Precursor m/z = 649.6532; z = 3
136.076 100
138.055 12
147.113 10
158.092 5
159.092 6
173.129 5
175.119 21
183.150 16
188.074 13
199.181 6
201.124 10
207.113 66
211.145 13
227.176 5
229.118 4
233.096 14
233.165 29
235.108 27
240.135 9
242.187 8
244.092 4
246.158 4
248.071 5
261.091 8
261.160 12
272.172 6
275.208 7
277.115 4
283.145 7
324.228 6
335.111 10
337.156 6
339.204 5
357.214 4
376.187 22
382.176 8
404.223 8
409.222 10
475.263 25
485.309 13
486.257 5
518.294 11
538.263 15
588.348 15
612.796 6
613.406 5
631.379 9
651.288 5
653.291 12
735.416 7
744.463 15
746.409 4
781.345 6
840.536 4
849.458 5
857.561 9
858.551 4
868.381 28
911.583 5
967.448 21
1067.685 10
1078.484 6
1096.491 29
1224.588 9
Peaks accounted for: 136.076 -> imm Y | 158.092 -> y1-NH3 | 175.119 -> y1 | 201.124 -> internal ID-CO | 207.113 -> a2 | 229.118 -> internal ID | 233.165 -> internal FI-CO | 235.108 -> b2 | 242.187 -> internal LK | 244.092 -> internal QD | 246.158 -> y2 | 261.160 -> internal FI | 357.214 -> internal DLK | 376.187 -> internal FID | 382.176 -> b3 | 409.222 -> y3 | 486.257 -> internal DLKE | 538.263 -> y4 | 612.796 -> y10^2 | 653.291 -> y5 | 781.345 -> y6 | 868.381 -> y7 | 967.448 -> y8 | 1078.484 -> y9-H2O | 1096.491 -> y9 | 1224.588 -> y10
Putative peptide: AYFIDLKEVSQDEYAR
Chance of being right: 90%
Mods: none; Theoretical neutral mass: 1945.9422 Da; Precursor mass error: -2.3 ppm; Share of listed intensity explained: 59%; Cleavages seen: 12 of 15; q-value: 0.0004; From protein: Sulfatase-modifying factor enzyme-like domain-containing protein (NITMOv2_3647, A0A0K2GGS3); Taxon: Nitrospira moscoviensis
Probable second peptide in the scan: MEC[Carbamidomethyl]SLEEPLILINEKK (3+), giving 147.113 -> y1 | 261.091 -> b2 | 275.208 -> y2 | 518.294 -> y4 | 631.379 -> y5 | 744.463 -> y6 | 1067.685 -> y9

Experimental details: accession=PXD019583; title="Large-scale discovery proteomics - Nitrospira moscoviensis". This one is from Nitrospira moscoviensis. For digestion, trypsin was used. Instrument used: Q Exactive.